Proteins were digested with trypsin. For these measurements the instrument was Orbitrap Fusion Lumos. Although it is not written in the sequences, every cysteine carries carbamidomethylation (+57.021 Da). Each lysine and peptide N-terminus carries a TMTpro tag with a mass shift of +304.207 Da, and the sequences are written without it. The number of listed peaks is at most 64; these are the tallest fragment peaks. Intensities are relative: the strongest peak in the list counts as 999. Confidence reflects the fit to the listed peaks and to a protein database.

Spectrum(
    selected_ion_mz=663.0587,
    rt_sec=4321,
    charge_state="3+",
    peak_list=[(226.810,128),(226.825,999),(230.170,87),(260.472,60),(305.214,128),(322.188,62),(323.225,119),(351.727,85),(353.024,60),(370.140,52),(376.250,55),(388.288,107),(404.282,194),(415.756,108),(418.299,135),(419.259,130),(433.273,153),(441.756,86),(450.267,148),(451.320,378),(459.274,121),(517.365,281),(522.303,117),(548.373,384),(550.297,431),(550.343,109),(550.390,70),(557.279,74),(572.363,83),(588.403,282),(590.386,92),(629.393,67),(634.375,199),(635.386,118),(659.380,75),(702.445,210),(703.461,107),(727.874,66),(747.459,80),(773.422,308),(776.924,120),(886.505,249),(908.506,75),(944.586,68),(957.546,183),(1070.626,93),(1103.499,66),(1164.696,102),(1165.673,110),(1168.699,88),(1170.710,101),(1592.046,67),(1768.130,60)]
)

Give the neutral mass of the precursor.
(m/z − 1.00728) × 3 = 1986.154 Da.

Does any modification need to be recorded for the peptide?
Nope.

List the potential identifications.
1. VLANQSLALNSGVQIR 99%

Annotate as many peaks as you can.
{"y7": 773.422, "b3": 588.403, "b2": 517.365, "y8": 886.505, "b4": 702.445, "b1": 404.282, "y9": 957.546, "cleaved tag": 305.214, "y10": 1070.626, "y6": 659.380}

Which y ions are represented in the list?
y6, y7, y8, y9 and y10.

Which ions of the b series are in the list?
b1, b2, b3 and b4.

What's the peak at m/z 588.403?
What appears at m/z 588.403 is b3, namely the first 3 residues (VLA), charge 1+.